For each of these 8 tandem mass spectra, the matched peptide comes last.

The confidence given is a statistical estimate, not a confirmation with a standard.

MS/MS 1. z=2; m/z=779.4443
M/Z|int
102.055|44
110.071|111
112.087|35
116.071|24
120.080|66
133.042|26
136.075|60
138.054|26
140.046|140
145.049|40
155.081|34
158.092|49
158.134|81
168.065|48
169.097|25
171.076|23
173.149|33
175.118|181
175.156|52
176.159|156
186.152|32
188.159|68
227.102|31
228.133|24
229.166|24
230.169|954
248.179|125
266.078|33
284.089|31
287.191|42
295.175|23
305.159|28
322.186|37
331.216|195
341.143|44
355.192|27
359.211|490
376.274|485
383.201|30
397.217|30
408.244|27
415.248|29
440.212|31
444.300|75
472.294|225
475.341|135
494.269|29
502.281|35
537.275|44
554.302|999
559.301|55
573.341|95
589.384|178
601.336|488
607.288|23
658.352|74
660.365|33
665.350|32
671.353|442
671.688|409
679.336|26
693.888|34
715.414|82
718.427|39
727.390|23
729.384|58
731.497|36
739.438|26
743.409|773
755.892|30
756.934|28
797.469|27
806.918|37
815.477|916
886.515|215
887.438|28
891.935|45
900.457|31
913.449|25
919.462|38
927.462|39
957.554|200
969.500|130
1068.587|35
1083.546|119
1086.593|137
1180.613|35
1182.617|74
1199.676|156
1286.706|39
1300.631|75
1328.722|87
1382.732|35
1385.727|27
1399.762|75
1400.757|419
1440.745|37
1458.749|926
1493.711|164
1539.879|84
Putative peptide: [+229.1629]-ELEAAPENVK[+229.1629] (0.99)
Chemical formula: C63[13C]8H118N14[15N]2O22; Theoretical neutral mass: 1556.8816 Da; Observed mass: 1556.874 Da
Fragment ions:
376.274  y1+
475.341  y2+
589.384  y3+
718.427  y4+
815.477  y5+
408.244  y5++
886.515  y6+
957.554  y7+
1086.593  y8+
1199.676  y9+
359.211  b1+
472.294  b2+
601.336  b3+
743.409  b5+
969.500  b7+
1083.546  b8+
1182.617  b9+
797.469  y5-H2O+
1068.587  y8-H2O+
331.216  a1+
444.300  a2+
573.341  a3+
715.414  a5+
169.097  int(AP)
227.102  int(PE)
341.143  int(PEN)
440.212  int(PENV)
102.055  imm E
230.169  intact tag

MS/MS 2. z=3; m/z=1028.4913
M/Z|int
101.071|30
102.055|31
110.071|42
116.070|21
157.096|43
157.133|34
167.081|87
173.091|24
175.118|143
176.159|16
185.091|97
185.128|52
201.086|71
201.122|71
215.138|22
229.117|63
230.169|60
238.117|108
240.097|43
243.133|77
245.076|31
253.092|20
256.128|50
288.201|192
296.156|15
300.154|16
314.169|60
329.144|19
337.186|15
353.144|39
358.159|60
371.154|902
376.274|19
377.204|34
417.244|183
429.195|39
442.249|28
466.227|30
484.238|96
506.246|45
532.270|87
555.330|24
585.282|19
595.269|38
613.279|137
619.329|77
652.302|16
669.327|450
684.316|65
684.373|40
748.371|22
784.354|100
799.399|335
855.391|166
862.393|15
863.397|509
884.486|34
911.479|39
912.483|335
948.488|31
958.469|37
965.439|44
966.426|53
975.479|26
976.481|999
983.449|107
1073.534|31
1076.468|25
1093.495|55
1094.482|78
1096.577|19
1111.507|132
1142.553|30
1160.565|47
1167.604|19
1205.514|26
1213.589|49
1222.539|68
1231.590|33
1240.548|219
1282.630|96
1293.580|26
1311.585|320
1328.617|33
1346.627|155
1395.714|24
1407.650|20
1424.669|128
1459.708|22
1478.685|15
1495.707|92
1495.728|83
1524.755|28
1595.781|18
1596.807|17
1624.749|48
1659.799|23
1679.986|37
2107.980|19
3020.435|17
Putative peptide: [+229.1629]-M[+15.9949]ELEDLPSADLEALAEQQADHDELR (0.99)
Chemical formula: C126[13C]4H208N33[15N]O50S; Theoretical neutral mass: 3082.4604 Da; Observed mass: 3082.452 Da
Fragment ions:
175.118  y1+
288.201  y2+
417.244  y3+
532.270  y4+
669.327  y5+
784.354  y6+
855.391  y7+
983.449  y8+
1111.507  y9+
1240.548  y10+
1311.585  y11+
1424.669  y12+
1495.707  y13+
1624.749  y14+
2107.980  y19+
377.204  b1+
506.246  b2+
619.329  b3+
748.371  b4+
863.397  b5+
976.481  b6+
1073.534  b7+
1160.565  b8+
1346.627  b10+
1459.708  b11+
1659.799  b13+
652.302  y5-NH3+
965.439  y8-H2O+
966.426  y8-NH3+
1093.495  y9-H2O+
1094.482  y9-NH3+
1222.539  y10-H2O+
1293.580  y11-H2O+
1407.650  y12-NH3+
1478.685  y13-NH3+
442.249  b2-CH4SO+
555.330  b3-CH4SO+
684.373  b4-CH4SO+
799.399  b5-CH4SO+
912.483  b6-CH4SO+
958.469  b6-H2O+
1142.553  b8-H2O+
1167.604  b9-CH4SO+
1213.589  b9-H2O+
1282.630  b10-CH4SO+
1328.617  b10-H2O+
1395.714  b11-CH4SO+
1524.755  b12-CH4SO+
948.488  a6+
157.096  int(PS-CO)
157.133  int(AL-CO)
167.081  int(PS-H2O)
173.091  int(EA-CO)
185.091  int(PS)
185.128  int(AL)
201.086  int(EA)
201.122  int(DL-CO)
215.138  int(EL-CO)
229.117  int(DL)
238.117  int(PSA-H2O)
243.133  int(EL)
245.076  int(ED)
253.092  int(DH)
256.128  int(PSA)
300.154  int(ADL)
314.169  int(LEA)
329.144  int(AEQ)
358.159  int(LED)
371.154  int(PSAD)
429.195  int(ADLE)
484.238  int(PSADL)
613.279  int(PSADLE)
101.071  imm Q
102.055  imm E
110.071  imm H
230.169  intact tag

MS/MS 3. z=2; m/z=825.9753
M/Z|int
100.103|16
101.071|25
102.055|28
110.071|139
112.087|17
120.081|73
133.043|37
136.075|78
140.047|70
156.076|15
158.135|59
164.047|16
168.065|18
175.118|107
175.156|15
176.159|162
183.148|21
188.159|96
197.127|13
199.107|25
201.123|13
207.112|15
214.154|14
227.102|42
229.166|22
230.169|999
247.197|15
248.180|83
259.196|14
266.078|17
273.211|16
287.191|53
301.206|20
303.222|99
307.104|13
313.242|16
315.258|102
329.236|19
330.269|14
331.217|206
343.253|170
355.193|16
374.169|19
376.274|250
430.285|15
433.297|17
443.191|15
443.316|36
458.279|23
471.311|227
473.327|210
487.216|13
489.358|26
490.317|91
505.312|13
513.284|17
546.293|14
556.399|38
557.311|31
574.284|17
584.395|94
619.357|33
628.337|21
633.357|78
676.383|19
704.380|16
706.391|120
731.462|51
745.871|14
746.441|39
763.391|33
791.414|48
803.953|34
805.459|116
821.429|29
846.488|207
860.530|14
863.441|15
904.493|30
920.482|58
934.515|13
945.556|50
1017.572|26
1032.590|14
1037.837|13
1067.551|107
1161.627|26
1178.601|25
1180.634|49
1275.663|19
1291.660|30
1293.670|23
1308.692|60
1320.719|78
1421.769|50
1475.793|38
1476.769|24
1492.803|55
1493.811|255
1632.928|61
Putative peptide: [+229.1629]-LQIFDVSENK[+229.1629] (0.99)
Chemical formula: C69[13C]8H125N15[15N]2O22; Theoretical neutral mass: 1649.9394 Da; Observed mass: 1649.936 Da
Fragment ions:
376.274  y1+
490.317  y2+
619.357  y3+
706.391  y4+
805.459  y5+
920.482  y6+
1067.551  y7+
1180.634  y8+
1308.692  y9+
343.253  b1+
471.311  b2+
584.395  b3+
731.462  b4+
846.488  b5+
945.556  b6+
1032.590  b7+
1161.627  b8+
1275.663  b9+
1291.660  y9-NH3+
315.258  a1+
443.316  a2+
556.399  a3+
101.071  imm Q
102.055  imm E
120.081  imm F
230.169  intact tag

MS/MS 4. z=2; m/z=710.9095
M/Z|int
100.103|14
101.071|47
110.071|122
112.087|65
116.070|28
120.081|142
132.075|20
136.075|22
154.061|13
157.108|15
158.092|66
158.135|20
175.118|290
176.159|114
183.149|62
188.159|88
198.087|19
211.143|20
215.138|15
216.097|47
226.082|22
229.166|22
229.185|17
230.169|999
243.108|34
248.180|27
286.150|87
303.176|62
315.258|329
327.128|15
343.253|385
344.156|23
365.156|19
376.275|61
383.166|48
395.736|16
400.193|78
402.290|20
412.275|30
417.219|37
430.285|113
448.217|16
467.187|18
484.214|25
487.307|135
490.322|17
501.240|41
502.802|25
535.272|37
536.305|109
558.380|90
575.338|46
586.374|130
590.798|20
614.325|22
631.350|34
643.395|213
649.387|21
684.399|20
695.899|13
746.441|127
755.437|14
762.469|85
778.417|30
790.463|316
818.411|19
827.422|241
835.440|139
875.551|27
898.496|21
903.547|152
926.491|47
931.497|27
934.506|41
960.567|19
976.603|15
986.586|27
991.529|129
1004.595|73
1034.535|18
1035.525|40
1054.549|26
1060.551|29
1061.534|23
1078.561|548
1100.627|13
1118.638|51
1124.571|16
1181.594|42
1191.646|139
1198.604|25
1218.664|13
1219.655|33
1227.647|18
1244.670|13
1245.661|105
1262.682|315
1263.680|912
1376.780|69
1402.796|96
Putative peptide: [+229.1629]-ISGVGFLTNQR (0.99)
Chemical formula: C60[13C]4H106N17[15N]O18; Theoretical neutral mass: 1419.8037 Da; Observed mass: 1419.804 Da
Fragment ions:
175.118  y1+
303.176  y2+
417.219  y3+
631.350  y5+
778.417  y6+
835.440  y7+
934.506  y8+
991.529  y9+
1078.561  y10+
343.253  b1+
430.285  b2+
487.307  b3+
586.374  b4+
643.395  b5+
790.463  b6+
903.547  b7+
1004.595  b8+
1118.638  b9+
157.108  y1-H2O+
158.092  y1-NH3+
286.150  y2-NH3+
400.193  y3-NH3+
501.240  y4-NH3+
614.325  y5-NH3+
818.411  y7-NH3+
1060.551  y10-H2O+
1061.534  y10-NH3+
412.275  b2-H2O+
986.586  b8-H2O+
1100.627  b9-H2O+
315.258  a1+
402.290  a2+
558.380  a4+
762.469  a6+
875.551  a7+
976.603  a8+
198.087  int(TN-H2O)
215.138  int(LT)
216.097  int(TN)
243.108  int(NQ)
344.156  int(TNQ)
101.071  imm Q
112.087  imm R-NH3
120.081  imm F
230.169  intact tag

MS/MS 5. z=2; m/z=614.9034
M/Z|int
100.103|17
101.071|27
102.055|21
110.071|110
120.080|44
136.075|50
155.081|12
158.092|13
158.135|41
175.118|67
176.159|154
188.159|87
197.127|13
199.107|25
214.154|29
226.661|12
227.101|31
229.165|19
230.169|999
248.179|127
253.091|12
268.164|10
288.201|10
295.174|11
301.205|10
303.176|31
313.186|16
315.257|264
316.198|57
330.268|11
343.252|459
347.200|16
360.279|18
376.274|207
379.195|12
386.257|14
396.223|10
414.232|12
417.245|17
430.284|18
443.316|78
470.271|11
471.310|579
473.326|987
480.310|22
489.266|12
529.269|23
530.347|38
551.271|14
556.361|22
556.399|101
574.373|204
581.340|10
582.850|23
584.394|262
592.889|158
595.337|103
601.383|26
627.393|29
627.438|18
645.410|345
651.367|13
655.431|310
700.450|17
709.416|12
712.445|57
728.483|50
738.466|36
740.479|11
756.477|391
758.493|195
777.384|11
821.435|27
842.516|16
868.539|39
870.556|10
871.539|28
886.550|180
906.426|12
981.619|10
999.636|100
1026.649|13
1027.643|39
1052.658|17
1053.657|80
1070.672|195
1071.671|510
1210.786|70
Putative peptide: [+229.1629]-LQIATPK[+229.1629] (0.99)
Chemical formula: C51[13C]8H103N11[15N]2O14; Theoretical neutral mass: 1227.7957 Da; Observed mass: 1227.792 Da
Fragment ions:
376.274  y1+
473.326  y2+
574.373  y3+
645.410  y4+
758.493  y5+
886.550  y6+
343.252  b1+
471.310  b2+
584.394  b3+
655.431  b4+
756.477  b5+
556.361  y3-H2O+
627.393  y4-H2O+
740.479  y5-H2O+
868.539  y6-H2O+
738.466  b5-H2O+
315.257  a1+
443.316  a2+
556.399  a3+
627.438  a4+
728.483  a5+
199.107  int(TP)
313.186  int(QIA)
414.232  int(QIAT)
101.071  imm Q
230.169  intact tag

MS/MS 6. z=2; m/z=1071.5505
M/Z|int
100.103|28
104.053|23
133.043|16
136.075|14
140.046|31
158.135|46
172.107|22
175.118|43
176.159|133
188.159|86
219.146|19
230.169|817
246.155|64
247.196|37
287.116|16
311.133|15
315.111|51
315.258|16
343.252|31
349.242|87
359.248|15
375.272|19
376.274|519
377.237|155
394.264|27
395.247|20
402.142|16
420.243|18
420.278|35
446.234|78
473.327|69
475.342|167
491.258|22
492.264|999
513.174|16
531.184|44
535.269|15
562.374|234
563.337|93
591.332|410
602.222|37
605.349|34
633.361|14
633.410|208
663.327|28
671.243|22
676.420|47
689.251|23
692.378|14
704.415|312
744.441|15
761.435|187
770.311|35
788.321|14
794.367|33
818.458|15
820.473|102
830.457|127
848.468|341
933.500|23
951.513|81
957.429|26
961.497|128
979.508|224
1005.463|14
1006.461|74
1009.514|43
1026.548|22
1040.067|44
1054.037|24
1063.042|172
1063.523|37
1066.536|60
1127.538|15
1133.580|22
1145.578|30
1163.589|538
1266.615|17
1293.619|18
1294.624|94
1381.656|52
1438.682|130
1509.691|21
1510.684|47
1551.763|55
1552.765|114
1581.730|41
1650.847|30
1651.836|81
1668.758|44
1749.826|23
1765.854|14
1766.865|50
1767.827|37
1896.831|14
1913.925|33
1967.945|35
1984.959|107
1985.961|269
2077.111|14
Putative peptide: [+229.1629]-FDVLGSMPGC[+57.0215]SEASVK[+229.1629] (0.99)
Chemical formula: C87[13C]8H154N20[15N]2O29S2; Theoretical neutral mass: 2141.0903 Da; Observed mass: 2141.086 Da
Fragment ions:
376.274  y1+
475.342  y2+
562.374  y3+
633.410  y4+
1009.514  y7+
1066.536  y8+
1163.589  y9+
1294.624  y10+
1381.656  y11+
1438.682  y12+
1551.763  y13+
1650.847  y14+
1765.854  y15+
377.237  b1+
492.264  b2+
591.332  b3+
704.415  b4+
761.435  b5+
848.468  b6+
979.508  b7+
1133.580  b9+
1293.619  b10+
1509.691  b12+
359.248  y1-NH3+
744.441  y5-H2O+
1145.578  y9-H2O+
830.457  b6-H2O+
961.497  b7-H2O+
349.242  a1+
563.337  a3+
676.420  a4+
820.473  a6+
951.513  a7+
1063.042  prec-NH3++
315.111  int(PGC[+57.0215])
402.142  int(PGC[+57.0215]S)
531.184  int(PGC[+57.0215]SE)
602.222  int(PGC[+57.0215]SEA)
104.053  imm M
133.043  imm C(cam)
230.169  intact tag

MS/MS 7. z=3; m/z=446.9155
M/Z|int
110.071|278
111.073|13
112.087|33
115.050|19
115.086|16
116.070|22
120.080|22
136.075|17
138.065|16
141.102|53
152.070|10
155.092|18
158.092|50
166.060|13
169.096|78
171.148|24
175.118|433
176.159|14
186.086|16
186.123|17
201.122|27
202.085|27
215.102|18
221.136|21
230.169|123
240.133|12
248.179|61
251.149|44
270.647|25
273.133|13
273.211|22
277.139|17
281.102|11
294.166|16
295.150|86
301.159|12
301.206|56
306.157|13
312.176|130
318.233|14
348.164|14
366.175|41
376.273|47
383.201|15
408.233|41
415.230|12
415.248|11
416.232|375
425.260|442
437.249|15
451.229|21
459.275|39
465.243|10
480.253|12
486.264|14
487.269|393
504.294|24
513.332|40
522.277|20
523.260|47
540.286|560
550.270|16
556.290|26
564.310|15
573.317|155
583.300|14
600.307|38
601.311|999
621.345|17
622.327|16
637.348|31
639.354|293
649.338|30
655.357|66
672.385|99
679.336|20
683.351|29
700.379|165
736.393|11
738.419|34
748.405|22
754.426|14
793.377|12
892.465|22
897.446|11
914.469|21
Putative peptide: [+229.1629]-ADANVVDLHR (0.99)
Chemical formula: C54[13C]4H96N17[15N]O18; Theoretical neutral mass: 1337.7255 Da; Observed mass: 1337.725 Da
Fragment ions:
175.118  y1+
312.176  y2+
425.260  y3+
540.286  y4+
270.647  y4++
639.354  y5+
738.419  y6+
301.206  b1+
416.232  b2+
487.269  b3+
601.311  b4+
700.379  b5+
914.469  b7+
158.092  y1-NH3+
294.166  y2-H2O+
295.150  y2-NH3+
408.233  y3-NH3+
522.277  y4-H2O+
523.260  y4-NH3+
621.345  y5-H2O+
622.327  y5-NH3+
583.300  b4-H2O+
683.351  b5-NH3+
897.446  b7-NH3+
273.211  a1+
459.275  a3+
573.317  a4+
672.385  a5+
186.086  int(AN)
215.102  int(VD)
251.149  int(LH)
366.175  int(DLH)
465.243  int(VDLH)
110.071  imm H
112.087  imm R-NH3
230.169  intact tag
111.073  imm H isotope

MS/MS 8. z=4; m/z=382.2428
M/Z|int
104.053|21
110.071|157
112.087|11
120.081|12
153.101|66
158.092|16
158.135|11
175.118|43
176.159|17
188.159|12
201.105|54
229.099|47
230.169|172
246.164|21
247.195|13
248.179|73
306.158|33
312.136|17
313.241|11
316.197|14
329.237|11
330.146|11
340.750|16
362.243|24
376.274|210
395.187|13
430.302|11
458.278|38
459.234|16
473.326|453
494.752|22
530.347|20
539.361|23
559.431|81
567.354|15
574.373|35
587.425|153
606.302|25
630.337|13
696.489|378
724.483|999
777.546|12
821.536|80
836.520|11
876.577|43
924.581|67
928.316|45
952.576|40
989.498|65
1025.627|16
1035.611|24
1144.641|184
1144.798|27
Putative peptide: [+229.1629]-K[+229.1629]HPMTPK[+229.1629] (0.99)
Chemical formula: C61[13C]12H123N14[15N]3O15S; Theoretical neutral mass: 1524.9419 Da; Observed mass: 1524.942 Da
Fragment ions:
376.274  y1+
473.326  y2+
574.373  y3+
587.425  b1+
724.483  b2+
821.536  b3+
952.576  b4+
1035.611  b5-H2O+
559.431  a1+
696.489  a2+
924.581  a4+
201.105  int(PM-CO)
229.099  int(PM)
312.136  int(PMT-H2O)
330.146  int(PMT)
104.053  imm M
110.071  imm H
230.169  intact tag

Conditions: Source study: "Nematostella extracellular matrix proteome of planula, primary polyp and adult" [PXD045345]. The analysed material came from Nematostella vectensis. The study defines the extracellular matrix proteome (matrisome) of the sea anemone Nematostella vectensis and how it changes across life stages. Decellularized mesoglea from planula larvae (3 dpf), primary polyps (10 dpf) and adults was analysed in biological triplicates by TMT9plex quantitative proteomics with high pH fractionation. Digested with trypsin. Run on Q Exactive.